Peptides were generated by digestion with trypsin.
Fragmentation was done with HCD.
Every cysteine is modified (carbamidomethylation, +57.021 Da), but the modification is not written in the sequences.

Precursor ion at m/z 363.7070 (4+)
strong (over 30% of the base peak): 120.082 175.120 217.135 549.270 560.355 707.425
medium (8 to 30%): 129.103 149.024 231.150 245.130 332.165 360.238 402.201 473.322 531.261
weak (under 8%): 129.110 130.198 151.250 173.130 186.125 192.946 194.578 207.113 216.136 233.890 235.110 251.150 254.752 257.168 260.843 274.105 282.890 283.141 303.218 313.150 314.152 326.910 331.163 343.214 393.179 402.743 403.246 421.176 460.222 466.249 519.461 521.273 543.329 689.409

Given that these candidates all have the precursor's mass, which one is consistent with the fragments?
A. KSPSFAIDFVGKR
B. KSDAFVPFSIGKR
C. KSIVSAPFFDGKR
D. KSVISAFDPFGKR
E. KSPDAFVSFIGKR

Chosen: B (KSDAFVPFSIGKR). Ion types: b and y; matched: 4 for A, 11 for B, 4 for C, 4 for D and 6 for E.

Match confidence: 0.99
Peak identities: 120.082 = Imm-F; 175.120 = y1+; 186.125 = internal GK; 207.113 = internal FS-CO; 216.136 = b2+; 217.135 = internal PF-CO; 235.110 = internal FS; 245.130 = internal PF; 274.105 = internal SDA; 303.218 = y2+; 313.150 = b3-H2O+; 314.152 = internal PFS-H2O; 331.163 = b3+; 332.165 = internal PFS; 343.214 = y3-NH3+; 360.238 = y3+; 402.201 = b4+; 402.743 = y7++; 421.176 = internal SDAF; 473.322 = y4+; 521.273 = a5+; 531.261 = b5-H2O+; 543.329 = y5-NH3+; 549.270 = b5+; 560.355 = y5+; 689.409 = y6-H2O+; 707.425 = y6+